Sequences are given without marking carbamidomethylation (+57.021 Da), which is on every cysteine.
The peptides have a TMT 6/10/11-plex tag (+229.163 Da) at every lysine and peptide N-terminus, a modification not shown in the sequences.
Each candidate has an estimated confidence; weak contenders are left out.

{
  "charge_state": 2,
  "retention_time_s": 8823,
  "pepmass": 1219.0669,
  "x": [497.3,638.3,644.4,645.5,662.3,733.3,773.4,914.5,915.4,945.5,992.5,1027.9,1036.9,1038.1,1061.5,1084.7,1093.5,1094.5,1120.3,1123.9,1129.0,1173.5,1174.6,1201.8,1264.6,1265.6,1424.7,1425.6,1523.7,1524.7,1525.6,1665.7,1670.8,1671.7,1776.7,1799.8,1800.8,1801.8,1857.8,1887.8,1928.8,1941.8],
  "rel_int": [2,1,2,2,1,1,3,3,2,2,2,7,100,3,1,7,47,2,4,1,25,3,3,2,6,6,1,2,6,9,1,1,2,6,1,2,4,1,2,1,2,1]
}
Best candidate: VPAFEGDDGFCVFESNAIAY - 90%
Modifications: only the fixed ones; Monoisotopic mass: 2436.1147 Da; Mass error: +1.9 ppm; Intensity explained: 13%; Cleavages seen: 9 of 19; Taxon: Homo sapiens; Cleavage: one end was not made by the enzyme; Residues the ladder does not order: V1-A3, G6-D7, D8-F10, S15-Y20
Labelled peaks: b3 497.3, y6 638.3, b4 644.4, b5 773.4, y8 914.5, b7 945.5, y10 1173.5, b10 1264.6, b10 13C 1265.6, b11 1424.7, b12 1523.7, b13 1670.8

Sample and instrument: This one is from Homo sapiens. Sample conditions: fraction: 2. Digested with trypsin. Instrument and fragmentation method: Orbitrap Fusion Lumos, CID. MS2 resolution: low (0.5 m/z tolerance).